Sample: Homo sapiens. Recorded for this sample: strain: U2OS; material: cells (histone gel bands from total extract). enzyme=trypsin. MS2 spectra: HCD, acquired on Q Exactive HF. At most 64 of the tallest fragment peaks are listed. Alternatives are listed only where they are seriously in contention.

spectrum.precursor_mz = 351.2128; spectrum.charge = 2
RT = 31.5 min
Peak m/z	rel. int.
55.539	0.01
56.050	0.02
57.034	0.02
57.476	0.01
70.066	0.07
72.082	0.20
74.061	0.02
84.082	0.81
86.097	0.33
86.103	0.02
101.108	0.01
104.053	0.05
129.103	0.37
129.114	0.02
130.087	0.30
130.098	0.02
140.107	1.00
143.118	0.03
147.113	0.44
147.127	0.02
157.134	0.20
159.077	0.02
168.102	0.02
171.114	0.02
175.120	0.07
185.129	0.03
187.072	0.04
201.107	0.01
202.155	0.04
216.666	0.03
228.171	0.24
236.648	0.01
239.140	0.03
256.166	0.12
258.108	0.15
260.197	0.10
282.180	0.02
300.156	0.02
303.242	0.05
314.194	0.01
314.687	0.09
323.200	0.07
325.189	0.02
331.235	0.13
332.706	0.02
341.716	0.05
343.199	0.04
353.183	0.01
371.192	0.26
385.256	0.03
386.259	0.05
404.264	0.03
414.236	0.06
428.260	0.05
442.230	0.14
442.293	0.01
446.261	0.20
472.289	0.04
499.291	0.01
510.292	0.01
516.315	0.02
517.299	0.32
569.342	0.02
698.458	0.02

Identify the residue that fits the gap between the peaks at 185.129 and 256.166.
Subtraction gives 71.037, which matches the residue mass of alanine (A) (71.037).

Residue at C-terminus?
Lysine [K].

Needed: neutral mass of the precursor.
The m/z less the proton mass (1.00728), all multiplied by 2, is 700.411 Da.

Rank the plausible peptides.
ALADALK - 95%

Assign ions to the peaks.
147.113 = y1; 260.197 = y2; 331.235 = y3; 446.261 = y4; 517.299 = y5; 185.129 = b2; 256.166 = b3; 371.192 = b4; 442.230 = b5; 129.103 = y1-H2O; 130.087 = y1-NH3; 499.291 = y5-H2O; 353.183 = b4-H2O; 157.134 = a2; 228.171 = a3; 343.199 = a4; 414.236 = a5; 159.077 = AD-CO internal; 187.072 = AD internal; 258.108 = ADA internal; 300.156 = LAD internal; 84.082 = immonium K-NH3; 86.097 = immonium L/I; 101.108 = immonium K

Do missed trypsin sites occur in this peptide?
The peptide contains none.

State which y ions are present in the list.
y1, y2, y3, y4 and y5.

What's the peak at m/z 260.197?
It is y2 at m/z 260.197: the last 2 residues (LK), charge 1+.